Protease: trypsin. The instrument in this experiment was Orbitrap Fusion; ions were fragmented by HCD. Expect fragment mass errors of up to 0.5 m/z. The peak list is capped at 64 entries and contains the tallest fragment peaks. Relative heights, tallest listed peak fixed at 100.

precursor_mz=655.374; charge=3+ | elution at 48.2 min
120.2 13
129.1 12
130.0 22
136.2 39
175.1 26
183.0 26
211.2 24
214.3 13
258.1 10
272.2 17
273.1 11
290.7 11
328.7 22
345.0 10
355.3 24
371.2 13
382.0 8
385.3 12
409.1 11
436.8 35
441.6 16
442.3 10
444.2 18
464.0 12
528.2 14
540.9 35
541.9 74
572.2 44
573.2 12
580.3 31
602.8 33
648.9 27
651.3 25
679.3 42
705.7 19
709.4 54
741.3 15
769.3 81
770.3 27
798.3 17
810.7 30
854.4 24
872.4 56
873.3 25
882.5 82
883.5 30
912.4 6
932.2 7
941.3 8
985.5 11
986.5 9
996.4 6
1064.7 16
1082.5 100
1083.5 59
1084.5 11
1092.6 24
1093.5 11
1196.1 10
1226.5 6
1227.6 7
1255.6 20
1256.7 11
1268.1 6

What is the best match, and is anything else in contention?
LREEQLLPIYHQVAVR 0.99

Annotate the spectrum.
Imm-Y: 136.2
y1: 175.1
b5++: 328.7
y3: 345.0
y6++: 355.3
a3: 371.2
b3-NH3: 382.0
b6++: 385.3
y7++ or y11+++: 436.8
b7++: 441.6
y4: 444.2
b4: 528.2
b13+++: 540.9
y9++: 541.9
y5: 572.2
y5 iso1: 573.2
y6: 709.4
a6: 741.3
b6: 769.3
b6 iso1: 770.3
b13++: 810.7
y7-H2O or a7: 854.4
y7: 872.4
y7 iso1: 873.3
b7: 882.5
b7 iso1: 883.5
y8: 985.5
y9: 1082.5
y9 iso1: 1083.5
b9: 1092.6
b9 iso1: 1093.5
a10: 1227.6
b10: 1255.6
b10 iso1: 1256.7

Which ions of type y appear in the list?
y1, y3, y4, y5, y6, y7, y8 and y9.

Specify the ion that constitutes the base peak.
That peak, m/z 1082.5, is y9: the last 9 residues (PIYHQVAVR), charge 1+.